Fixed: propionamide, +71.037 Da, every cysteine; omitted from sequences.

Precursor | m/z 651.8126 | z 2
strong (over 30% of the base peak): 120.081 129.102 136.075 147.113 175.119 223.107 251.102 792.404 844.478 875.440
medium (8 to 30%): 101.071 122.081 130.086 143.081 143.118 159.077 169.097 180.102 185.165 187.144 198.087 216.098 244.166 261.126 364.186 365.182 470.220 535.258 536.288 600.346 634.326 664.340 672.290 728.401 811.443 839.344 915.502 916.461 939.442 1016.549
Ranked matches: {"SYIM[Oxidation]QQTM[Oxidation]LR": "secure"}
Modifications: oxidation on M4 and oxidation on M8
Elemental formula: C54H91N15O18S2
Error: -0.1 ppm
Intensity explained: 48%
Cleavages seen: 6 of 9
From protein: lactoylglutathione lyase (PANT1444_LOCUS9773, A0A7S0HNM1)
Location: 90-99
Neutral mass: 1301.611 Da
Annotation: 101.071 is immonium Q, 136.075 is immonium Y, 175.119 is y1, 223.107 is a2, 251.102 is b2, 364.186 is b3, 470.220 is y7++, 536.288 is y4, 600.346 is y5-CH4SO, 664.340 is y5, 728.401 is y6-CH4SO, 792.404 is y6, 875.440 is y7-CH4SO, 939.442 is y7

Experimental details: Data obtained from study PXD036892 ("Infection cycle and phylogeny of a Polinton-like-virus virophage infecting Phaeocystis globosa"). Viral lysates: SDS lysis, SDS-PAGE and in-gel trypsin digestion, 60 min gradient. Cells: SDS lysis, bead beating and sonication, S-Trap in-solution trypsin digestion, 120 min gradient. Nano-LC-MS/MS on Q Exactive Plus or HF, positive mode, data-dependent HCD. Sample details: method: Q Exactive HF. Protein digestion was performed with trypsin. Acquired with HCD fragmentation.